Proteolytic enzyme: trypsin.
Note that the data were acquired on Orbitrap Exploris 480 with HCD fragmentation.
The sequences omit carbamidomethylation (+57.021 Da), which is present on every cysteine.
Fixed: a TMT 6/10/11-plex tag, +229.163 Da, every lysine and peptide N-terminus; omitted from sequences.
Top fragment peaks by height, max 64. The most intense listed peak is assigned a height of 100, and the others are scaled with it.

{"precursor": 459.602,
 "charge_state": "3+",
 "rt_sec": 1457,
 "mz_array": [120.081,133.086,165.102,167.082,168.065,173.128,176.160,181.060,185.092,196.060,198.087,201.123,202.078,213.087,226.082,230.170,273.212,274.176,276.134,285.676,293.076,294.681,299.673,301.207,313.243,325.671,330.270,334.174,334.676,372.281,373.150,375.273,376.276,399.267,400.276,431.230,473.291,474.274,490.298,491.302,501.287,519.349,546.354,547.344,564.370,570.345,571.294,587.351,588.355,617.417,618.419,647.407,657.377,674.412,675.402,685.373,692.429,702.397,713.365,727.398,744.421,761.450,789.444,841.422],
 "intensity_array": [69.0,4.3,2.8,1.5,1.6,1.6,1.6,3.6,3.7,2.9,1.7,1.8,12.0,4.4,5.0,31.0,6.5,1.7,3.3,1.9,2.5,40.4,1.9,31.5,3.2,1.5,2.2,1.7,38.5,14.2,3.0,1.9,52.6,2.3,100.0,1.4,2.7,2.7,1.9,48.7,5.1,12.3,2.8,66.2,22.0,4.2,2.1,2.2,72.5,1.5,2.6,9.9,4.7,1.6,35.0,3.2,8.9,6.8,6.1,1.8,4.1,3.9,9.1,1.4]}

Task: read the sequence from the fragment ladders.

The 3+ precursor at m/z 459.602 corresponds to a neutral mass of 1375.784 Da.

Reading the y ions from the C-terminus, with water plus a proton (19.018) as the start:
y1 376.276: +357.258 = K(+229.16)
y2 491.302: +115.026 = D
y3 588.355: +97.053 = P
y4 702.397: +114.042 = N
Difference between MH+ and the last y ion: 674.39 = unidentified residues

Series: b; read from: N-terminus; start: a proton (1.007):
b1 301.207: +300.200 = A with the terminal +229.16
b2 400.276: +99.069 = V
b3 547.344: +147.068 = F
b4 675.402: +128.058 = Q
b5 789.444: +114.042 = N
Delta mass, final b ion to full peptide (MH+ minus water): 569.34 = unidentified residues

Assigned peptide AVFQNPDK, theoretical mass 1375.787 Da.

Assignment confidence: 99%
Labelled peaks:
120.081  Imm-F
185.092  internal PD-CO
213.087  internal PD
230.170  intact tag
273.212  a1
276.134  internal FQ
285.676  y3-H2O++
294.681  y3++
301.207  b1
372.281  a2
376.276  y1
400.276  b2
473.291  y2-H2O
474.274  y2-NH3
491.302  y2
519.349  a3
547.344  b3
570.345  y3-H2O
588.355  y3
647.407  a4
675.402  b4
685.373  y4-NH3
702.397  y4
761.450  a5
789.444  b5